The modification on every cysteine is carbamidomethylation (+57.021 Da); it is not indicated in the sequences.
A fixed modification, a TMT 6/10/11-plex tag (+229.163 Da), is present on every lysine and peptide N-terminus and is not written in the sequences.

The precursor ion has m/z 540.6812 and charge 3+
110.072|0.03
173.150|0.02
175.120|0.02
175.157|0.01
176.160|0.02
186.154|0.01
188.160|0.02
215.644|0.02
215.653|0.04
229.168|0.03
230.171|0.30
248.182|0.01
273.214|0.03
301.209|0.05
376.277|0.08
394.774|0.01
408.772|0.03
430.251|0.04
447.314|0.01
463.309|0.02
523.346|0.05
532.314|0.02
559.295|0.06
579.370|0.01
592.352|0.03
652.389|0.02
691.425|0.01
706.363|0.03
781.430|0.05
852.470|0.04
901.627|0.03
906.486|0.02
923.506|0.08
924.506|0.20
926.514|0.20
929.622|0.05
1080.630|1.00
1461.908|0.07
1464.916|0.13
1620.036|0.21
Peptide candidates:
1) TKQLVESK [90%]
Theoretical neutral mass: 1619.0226 Da; Error: -0.5 ppm; Matched intensity: 25%; Cleavages seen: 5 of 7; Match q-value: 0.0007; Residues whose order the peaks leave open: T1-Q3
Fragment assignments: y1+ at 376.277, y2+ at 463.309, y3+ at 592.352, y4+ at 691.425, b3++ at 408.772, b4+ at 929.622, b6++ at 579.370, a4+ at 901.627, precursor+ at 1620.036, whole tag at 230.171

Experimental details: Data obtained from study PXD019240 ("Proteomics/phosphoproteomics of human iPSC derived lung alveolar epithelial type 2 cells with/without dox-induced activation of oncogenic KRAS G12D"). Sample organism: Homo sapiens. Sample conditions: strain: iPSC line with NKX2-1 GFP and SFTPC tdTomato reporters; material: iPSC-derived alveolar epithelial type 2 cells; genotype: doxycycline-inducible KRAS G12D in AAVS1; extract: whole proteome; tmt mix: doxycycline vs vehicle. The proteins were cleaved with trypsin. Which instrument? Q Exactive HF-X. The software merged each recognised isotope cluster into one peak at charge 1.